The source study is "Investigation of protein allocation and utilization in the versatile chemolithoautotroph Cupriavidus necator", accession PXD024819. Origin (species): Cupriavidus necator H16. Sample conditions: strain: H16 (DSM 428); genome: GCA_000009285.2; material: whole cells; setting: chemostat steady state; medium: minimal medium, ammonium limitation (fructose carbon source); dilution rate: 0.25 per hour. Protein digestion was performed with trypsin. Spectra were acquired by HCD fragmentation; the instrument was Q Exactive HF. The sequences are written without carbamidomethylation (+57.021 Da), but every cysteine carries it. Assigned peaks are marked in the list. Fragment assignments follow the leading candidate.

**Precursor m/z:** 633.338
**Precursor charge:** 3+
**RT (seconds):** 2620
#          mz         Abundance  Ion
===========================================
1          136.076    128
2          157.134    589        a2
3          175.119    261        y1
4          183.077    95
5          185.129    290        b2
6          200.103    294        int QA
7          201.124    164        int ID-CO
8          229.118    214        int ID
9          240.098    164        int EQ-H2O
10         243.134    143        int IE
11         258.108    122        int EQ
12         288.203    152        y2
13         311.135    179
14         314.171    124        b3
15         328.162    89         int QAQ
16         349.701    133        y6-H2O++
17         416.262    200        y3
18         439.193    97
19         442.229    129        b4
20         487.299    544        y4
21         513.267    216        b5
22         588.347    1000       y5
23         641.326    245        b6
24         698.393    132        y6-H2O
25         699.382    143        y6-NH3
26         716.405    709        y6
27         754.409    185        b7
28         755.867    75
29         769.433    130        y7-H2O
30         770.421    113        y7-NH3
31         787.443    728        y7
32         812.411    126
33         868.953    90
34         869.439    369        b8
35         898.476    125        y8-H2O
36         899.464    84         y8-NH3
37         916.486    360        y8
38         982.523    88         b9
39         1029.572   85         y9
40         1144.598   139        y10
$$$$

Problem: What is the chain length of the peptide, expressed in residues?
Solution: The peptide is 17 residues long.

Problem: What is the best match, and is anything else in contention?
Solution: {"AIEQAQIDLEAQTAQLR": 0.99}

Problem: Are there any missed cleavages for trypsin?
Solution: Zero missed sites.

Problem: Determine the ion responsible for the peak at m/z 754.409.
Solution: Identity of m/z 754.409: b7 - the first 7 residues (AIEQAQI), charge 1+.

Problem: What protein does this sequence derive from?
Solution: Chromosome partition protein Smc (smc, Q0KA09), residues 250 to 266.

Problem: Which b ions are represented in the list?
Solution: b2, b3, b4, b5, b6, b7, b8 and b9.